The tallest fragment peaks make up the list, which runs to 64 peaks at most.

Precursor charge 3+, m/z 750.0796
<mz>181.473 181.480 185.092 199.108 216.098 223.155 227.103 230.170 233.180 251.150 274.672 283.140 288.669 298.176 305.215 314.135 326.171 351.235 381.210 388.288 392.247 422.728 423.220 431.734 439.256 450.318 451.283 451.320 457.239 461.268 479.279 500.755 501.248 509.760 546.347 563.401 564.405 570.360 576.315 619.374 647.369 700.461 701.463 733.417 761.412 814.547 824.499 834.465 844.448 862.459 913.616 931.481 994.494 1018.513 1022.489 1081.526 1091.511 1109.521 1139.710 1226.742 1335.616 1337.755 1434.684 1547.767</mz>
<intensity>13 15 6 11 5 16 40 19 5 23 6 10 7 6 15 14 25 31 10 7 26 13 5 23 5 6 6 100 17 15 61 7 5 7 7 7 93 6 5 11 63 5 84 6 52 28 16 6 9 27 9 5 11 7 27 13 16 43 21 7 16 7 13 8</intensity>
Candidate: (tmtpro)-SSPANTC(cam)SPEVIHLK(tmtpro)
Confidence: 99%
Elemental formula: C85[13C]14H164N22[15N]4O30S
Monoisotopic mass: 2247.2178 Da
Precursor mass error: -0.4 ppm
Matched intensity: 81%
Bonds covered: 12 of 14
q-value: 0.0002
Protein's organism: Mus musculus
Precursor neutral mass: 2247.217 Da
Order not fixed by the main ion series: P3-A4, P9-E10
Explained peaks: {"y1": 451.320, "y2": 564.405, "y3": 701.463, "y3++": 351.235, "y4": 814.547, "y5": 913.616, "y7": 1139.710, "y7++": 570.360, "y8": 1226.742, "b1": 392.247, "b2": 479.279, "b4": 647.369, "b5": 761.412, "b6": 862.459, "b7": 1022.489, "b8": 1109.521, "b10": 1335.616, "b11": 1434.684, "b12": 1547.767, "b2-H2O": 461.268, "b6-H2O": 844.448, "b8-H2O": 1091.511, "a2": 451.283, "a4": 619.374, "a5": 733.417, "a6": 834.465, "a7": 994.494, "a8": 1081.526, "internal-SP": 185.092, "internal-PE-CO": 199.108, "internal-NT": 216.098, "internal-IH-CO": 223.155, "internal-PE": 227.103, "internal-IH": 251.150, "internal-PAN": 283.140, "internal-SPE": 314.135, "internal-PEV": 326.171, "internal-PEVI": 439.256, "internal-PEVIH": 576.315, "tag ion": 305.215}

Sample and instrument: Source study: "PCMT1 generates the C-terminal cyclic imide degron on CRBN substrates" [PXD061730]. Species listed for the study: Homo sapiens and Mus musculus. Sample details: run type: fraction series; material: hippocampus; tmt channels: wild type and Crbn knockout mice (4 each); fraction: 10. The proteins were cleaved with trypsin. Mass spectrometer: Orbitrap Eclipse. Fragmentation method: HCD.